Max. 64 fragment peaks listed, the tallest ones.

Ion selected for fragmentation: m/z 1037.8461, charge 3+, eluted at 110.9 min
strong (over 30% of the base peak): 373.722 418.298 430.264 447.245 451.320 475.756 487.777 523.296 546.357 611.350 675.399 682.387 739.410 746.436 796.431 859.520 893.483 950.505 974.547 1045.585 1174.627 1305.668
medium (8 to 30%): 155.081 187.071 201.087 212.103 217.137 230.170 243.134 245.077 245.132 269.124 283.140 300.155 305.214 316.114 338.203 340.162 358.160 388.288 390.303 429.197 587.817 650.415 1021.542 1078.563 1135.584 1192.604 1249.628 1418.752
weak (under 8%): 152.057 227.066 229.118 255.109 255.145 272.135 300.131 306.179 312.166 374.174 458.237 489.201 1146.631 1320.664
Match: [TMTpro]-LQEALDAEMLEDEAGGGGAGPGGAC[Carbamidomethyl]K[TMTpro], probability 99%
Mass error: +0.6 ppm
Matched intensity: 81%
Cleavages seen: 23 of 25
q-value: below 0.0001
Protein: Heterogeneous nuclear ribonucleoprotein U-like protein 2 (HNRNPUL2, Q1KMD3)
Location: 33-58
Peak identities:
155.081: internal-GP
187.071: internal-DA
201.087: internal-EA
212.103: internal-GPG
217.137: internal-ML-CO
227.066: internal-ED-H2O
229.118: internal-LD
243.134: internal-LE
245.077: internal-ED
245.132: internal-ML
269.124: internal-GPGG
283.140: internal-GAGP
300.155: internal-ALD
305.214: tag ion
306.179: y(2)^2
316.114: internal-DAE
358.160: internal-LED
374.174: internal-EML
390.303: a(1)
418.298: b(1)
429.197: internal-EALD
447.245: y(6)^2
451.320: y(1)
475.756: y(7)^2
489.201: internal-MLED
546.357: b(2)
611.350: y(2)
675.399: b(3)
682.387: y(3)
739.410: y(4)
746.436: b(4)
796.431: y(5)
859.520: b(5)
893.483: y(6)
950.505: y(7)
974.547: b(6)
1021.542: y(8)
1045.585: b(7)
1078.563: y(9)
1135.584: y(10)
1146.631: a(8)
1174.627: b(8)
1192.604: y(11)
1249.628: y(12)
1305.668: b(9)
1320.664: y(13)
1418.752: b(10)

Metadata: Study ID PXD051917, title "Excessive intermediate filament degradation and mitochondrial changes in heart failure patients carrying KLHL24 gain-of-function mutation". Organism(s): Homo sapiens. Proteolytic enzyme: trypsin. For these measurements the instrument was Orbitrap Exploris 480 and fragmentation was done by HCD.